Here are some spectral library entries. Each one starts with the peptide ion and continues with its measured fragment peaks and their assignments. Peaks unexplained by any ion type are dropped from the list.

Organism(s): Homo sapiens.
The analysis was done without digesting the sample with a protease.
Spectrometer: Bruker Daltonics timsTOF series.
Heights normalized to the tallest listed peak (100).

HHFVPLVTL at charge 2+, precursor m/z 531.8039
275.1220	15	b2
285.1270	5	int. HF
404.1750	14	b3-H2O
422.1900	9	b3
493.2550	9	a4
521.2560	72	b4
524.3430	8	y5-H2O
618.3100	12	b5
703.4060	7	a6
731.3940	100	b6
802.4660	15	a7
812.4360	7	b7-H2O
830.4670	55	b7
913.5080	6	b8-H2O
931.4990	10	b8
Probability correct: 0.99

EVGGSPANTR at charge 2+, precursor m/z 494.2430
211.1010	2	b2-H2O
276.1610	2	y2
342.6740	2	y7-H2O²⁺
373.1770	1	y3-NH3
384.1840	2	int. PANT
390.2030	3	y3
412.1760	2	b5-H2O
420.7120	1	y9-H2O²⁺
429.7180	2	y9²⁺
444.2100	1	y4-NH3
461.2440	10	y4
541.2640	6	y5-NH3
558.2940	61	y5
645.3290	13	y6
702.3340	9	y7
703.3480	2	y7+i
759.3680	100	y8
858.4420	1	y9
Probability correct: 0.99

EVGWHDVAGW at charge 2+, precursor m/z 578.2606
262.1150	11	y2
496.1890	15	int. GWHD
591.2670	13	b5-H2O
609.2780	14	b5
666.2980	37	y6-H2O
684.3020	24	y6
706.2890	81	b6-H2O
724.3050	48	b6
795.3620	29	a7
796.3550	10	a7+i
805.3550	92	b7-H2O
823.3650	52	b7
866.4030	11	a8
870.3730	9	y7
876.3930	88	b8-H2O
894.4050	85	b8
909.3860	8	y8-H2O
927.4050	78	y8
933.4140	82	b9-H2O
951.4240	100	b9
Probability correct: 0.99

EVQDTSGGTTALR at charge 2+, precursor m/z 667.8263
288.1970	2	y2
339.1600	5	b3-H2O
345.1340	5	int. QDT
357.1720	6	b3
359.2340	5	y3
454.1830	12	b4-H2O
460.2800	7	y4
472.1920	8	b4
555.2350	20	b5-H2O
561.3310	9	y5
573.2460	12	b5
618.3490	26	y6
642.2680	6	b6-H2O
657.3550	3	y7-H2O
660.2900	2	b6
675.3730	79	y7
744.3960	6	y8-H2O
756.3060	2	b8-H2O
762.4050	100	y8
846.4420	4	y9-NH3
857.3700	4	b9-H2O
863.4510	69	y9
960.4690	13	y10-H2O
978.4790	90	y10
1088.5280	48	y11-H2O
1089.5129	12	y11-NH3
1106.5380	84	y11
1205.6060	8	y12
1334.6379	16	precursor
Probability correct: 0.99

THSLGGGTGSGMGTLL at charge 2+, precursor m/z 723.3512
245.1780	5	y2
421.2100	4	b4-H2O
439.2220	8	b4
447.7060	12	b11-H2O²⁺
522.2320	9	b12²⁺
534.2900	11	y5
610.2870	8	b7
657.8070	7	b15²⁺
693.3270	9	b8-H2O
711.3330	16	b8
750.3510	4	b9-H2O
768.3570	16	b9
837.3900	12	b10-H2O
855.3870	22	b10
893.4410	4	y10
894.4050	13	b11-H2O
912.4100	43	b11
989.4600	5	y12-H2O
1015.4640	13	a12
1025.4430	7	b12-H2O
1043.4530	37	b12
1100.4750	44	b13
1173.5150	13	a14
1183.5170	100	b14-H2O
1201.5250	86	b14
1314.6021	6	b15
Probability correct: 0.99